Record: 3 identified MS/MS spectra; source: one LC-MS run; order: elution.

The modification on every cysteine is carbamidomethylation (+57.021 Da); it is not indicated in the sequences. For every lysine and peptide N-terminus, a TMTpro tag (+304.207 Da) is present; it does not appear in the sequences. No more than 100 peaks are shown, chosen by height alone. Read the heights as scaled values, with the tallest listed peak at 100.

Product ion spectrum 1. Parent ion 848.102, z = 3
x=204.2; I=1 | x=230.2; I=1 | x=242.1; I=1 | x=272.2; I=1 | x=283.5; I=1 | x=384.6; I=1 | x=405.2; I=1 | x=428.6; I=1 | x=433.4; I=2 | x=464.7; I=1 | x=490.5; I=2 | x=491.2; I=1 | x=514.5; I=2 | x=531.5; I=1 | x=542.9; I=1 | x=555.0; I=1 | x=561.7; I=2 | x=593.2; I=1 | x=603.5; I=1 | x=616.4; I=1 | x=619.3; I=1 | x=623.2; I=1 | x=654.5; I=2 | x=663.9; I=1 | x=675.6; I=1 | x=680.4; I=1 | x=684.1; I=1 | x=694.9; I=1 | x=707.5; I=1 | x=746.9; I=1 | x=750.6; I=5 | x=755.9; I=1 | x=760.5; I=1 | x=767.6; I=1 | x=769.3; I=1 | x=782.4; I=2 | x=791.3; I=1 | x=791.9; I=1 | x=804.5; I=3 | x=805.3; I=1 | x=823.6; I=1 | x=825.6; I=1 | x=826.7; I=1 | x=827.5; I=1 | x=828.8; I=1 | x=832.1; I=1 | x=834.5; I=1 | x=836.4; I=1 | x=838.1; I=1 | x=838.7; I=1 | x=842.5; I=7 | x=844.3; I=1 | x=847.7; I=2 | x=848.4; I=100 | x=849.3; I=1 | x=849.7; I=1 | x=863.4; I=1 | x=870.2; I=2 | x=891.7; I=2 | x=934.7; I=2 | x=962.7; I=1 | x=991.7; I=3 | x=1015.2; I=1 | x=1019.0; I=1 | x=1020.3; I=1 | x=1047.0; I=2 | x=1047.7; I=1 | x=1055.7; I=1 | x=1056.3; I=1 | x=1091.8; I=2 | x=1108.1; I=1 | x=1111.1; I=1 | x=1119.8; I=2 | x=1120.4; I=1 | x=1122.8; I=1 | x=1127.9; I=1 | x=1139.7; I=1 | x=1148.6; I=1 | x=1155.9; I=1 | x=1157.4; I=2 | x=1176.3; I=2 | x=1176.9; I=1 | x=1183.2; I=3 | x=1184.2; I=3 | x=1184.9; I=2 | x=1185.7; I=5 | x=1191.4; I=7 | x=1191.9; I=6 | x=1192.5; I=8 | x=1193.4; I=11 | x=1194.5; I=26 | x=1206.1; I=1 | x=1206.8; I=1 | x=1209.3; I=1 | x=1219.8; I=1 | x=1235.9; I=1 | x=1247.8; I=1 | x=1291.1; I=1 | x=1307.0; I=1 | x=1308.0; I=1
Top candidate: QQNESAGSEAQEVIPRPAGNR [99%]
Protein: Smad nuclear-interacting protein 1 (Snip1, Q8BIZ6)
Protein positions: 181-201
Order not shown by the fragments: A6-E9, A10-I14, P15-R16, P17-N20
Marked peaks:
b1 433.4
y5 514.5
y12^2 654.5
b3 675.6
y7-NH3 750.6
y7 767.6
b4 804.5
precursor-H2O^3 842.5
y17^2 870.2
b5 891.7
y19^2 991.7
b20^2 1184.9

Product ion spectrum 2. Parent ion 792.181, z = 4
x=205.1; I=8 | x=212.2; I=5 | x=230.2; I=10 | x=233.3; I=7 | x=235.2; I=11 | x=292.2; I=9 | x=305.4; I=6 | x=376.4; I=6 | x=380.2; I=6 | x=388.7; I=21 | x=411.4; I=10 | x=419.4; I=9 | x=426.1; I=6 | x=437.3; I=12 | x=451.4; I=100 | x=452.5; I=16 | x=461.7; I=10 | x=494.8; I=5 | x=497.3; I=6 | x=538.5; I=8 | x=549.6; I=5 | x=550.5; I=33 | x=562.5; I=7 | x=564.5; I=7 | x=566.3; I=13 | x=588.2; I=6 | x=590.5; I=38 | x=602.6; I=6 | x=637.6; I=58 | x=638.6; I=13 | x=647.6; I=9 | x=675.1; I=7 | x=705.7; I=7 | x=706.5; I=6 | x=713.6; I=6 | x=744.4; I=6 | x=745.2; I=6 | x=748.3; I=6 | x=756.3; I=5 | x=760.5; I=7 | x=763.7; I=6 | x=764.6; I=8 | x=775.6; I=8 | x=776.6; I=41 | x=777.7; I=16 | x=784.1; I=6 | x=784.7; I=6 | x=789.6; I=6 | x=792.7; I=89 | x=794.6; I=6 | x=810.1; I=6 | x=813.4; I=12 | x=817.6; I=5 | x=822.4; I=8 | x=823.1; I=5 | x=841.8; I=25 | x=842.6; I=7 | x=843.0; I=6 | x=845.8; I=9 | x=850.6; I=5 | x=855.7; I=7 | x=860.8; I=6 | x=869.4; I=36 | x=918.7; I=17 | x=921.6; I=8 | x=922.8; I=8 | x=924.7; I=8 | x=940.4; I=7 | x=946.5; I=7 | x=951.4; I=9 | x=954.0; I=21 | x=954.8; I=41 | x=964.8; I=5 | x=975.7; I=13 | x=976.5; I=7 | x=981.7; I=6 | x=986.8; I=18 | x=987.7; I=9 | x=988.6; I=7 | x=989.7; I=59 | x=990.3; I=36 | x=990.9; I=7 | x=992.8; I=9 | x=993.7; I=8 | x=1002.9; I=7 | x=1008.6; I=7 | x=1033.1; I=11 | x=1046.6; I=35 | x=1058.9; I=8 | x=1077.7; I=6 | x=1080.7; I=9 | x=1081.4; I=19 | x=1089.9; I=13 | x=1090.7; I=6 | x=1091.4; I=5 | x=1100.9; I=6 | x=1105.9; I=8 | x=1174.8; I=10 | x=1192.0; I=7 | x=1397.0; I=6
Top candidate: NGNWPIPGDRIPDVAALSM[+15.9949]GFSVK [99%]
Protein: Renin receptor (Atp6ap2, Q9CYN9)
Protein positions: 33-56
Order not shown by the fragments: G2-N3, P5-I6, P7-D13, L17-S18
Marked peaks:
b1 419.4
y1 451.4
y1 M+1 452.5
y2 550.5
a3 562.5
b3 590.5
y3 637.6
y3 M+1 638.6
b4 776.6
b4 M+1 777.7
y4 784.7
y5 841.8
b5-H2O 855.7
b13^2 869.4
b14^2 918.7
b15^2 954.0
b6 986.8
b6 M+1 987.7
b16^2 989.7
b18-H2O^2 1080.7
b18^2 1089.9
b20^2 1192.0

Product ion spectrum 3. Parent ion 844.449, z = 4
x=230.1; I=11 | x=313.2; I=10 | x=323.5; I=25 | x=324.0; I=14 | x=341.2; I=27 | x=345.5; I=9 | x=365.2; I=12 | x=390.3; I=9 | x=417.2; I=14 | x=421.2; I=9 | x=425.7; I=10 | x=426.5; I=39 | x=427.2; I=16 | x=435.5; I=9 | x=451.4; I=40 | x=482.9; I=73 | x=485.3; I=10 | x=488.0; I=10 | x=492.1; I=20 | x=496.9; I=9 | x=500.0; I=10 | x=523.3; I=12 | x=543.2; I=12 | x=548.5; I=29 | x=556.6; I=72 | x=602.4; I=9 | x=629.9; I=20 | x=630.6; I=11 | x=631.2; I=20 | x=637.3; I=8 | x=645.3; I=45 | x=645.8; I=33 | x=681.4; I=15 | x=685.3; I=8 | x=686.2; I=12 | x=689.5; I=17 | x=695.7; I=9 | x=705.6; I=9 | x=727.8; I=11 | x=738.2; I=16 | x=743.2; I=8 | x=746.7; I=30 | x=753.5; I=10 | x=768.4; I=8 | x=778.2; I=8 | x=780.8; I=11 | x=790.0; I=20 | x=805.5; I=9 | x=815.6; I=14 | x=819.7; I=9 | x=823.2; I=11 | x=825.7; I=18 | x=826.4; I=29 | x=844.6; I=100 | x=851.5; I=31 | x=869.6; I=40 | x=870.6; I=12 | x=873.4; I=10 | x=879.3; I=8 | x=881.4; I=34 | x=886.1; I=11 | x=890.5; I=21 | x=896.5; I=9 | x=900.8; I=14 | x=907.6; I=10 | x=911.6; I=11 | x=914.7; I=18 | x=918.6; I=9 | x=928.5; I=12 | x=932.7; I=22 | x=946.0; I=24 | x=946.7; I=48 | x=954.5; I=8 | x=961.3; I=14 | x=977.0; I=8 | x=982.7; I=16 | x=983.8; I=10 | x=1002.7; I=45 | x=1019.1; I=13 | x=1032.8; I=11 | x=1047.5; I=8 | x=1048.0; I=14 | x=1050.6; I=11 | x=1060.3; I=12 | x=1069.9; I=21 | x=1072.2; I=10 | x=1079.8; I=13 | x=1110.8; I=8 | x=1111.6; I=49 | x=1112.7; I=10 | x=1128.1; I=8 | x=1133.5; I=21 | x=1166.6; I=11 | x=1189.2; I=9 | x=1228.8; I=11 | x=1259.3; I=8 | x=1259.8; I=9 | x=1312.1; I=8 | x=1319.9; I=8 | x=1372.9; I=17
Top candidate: M[+15.9949]DNSTIEFLLLQASDGIHHWTPPK [99%]
Protein: Bis(5'-nucleosyl)-tetraphosphatase [asymmetrical] (Nudt2, P56380)
Protein positions: 19-42
Order not shown by the fragments: M1-N3, S4-T5, I6-E7, F8-L9, L11-Q12, A13-G16, I17-H18
Marked peaks:
y3^2 323.5
b3^2 341.2
y1 451.4
y2 548.5
b7^2 556.6
b3 681.4
y4 746.7
y12^2 825.7
b5 869.6
b5 M+1 870.6
y5-H2O 914.7
y5 932.7
y14^2 946.0
y15^2 1002.7
y6 1069.9
b7 1111.6
b7 M+1 1112.7
y8 1319.9

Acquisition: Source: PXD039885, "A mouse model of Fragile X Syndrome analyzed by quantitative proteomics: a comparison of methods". Origin (species): Mus musculus. The study compares seven quantitative proteomics strategies (label-free DDA, BoxCar, DIA, and several TMTpro methods including MS2, SPS-MS3, real-time search and complementary ion quantification) on cerebellum from wild type and Fmr1 knockout mice, a model of Fragile X Syndrome. Four biological replicates per genotype, each pooled from three mice, were prepared. In TMT runs all samples of both genotypes are multiplexed in one run. Sample details: material: cerebellum; tmt mix: wild type and Fmr1 knockout. Proteolysis: trypsin. Mass spectrometer Orbitrap Eclipse, fragmentation HCD. Fragment masses are of low resolution, good to about 0.5 m/z.